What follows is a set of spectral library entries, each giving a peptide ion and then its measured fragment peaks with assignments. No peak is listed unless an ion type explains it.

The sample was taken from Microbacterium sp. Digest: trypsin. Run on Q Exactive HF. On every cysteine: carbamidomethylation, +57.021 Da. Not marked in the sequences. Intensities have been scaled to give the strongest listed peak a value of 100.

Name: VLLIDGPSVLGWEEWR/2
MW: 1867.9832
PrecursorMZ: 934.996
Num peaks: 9
175.120 9 y1
185.165 32 a2
213.160 100 b2
326.243 44 b3
862.385 41 y6
975.471 32 y7
1258.624 38 y10
1315.652 66 y11
1430.674 65 y12
Est. probability: 99%

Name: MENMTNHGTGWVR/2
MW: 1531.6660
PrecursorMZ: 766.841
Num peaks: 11
110.072 13 immonium H
175.119 55 y1
233.096 38 a2
261.090 47 b2
274.189 12 y2
375.134 100 b3
517.288 35 y4
675.360 96 y6
812.420 64 y7
926.460 58 y8
1027.510 90 y9
Est. probability: 99%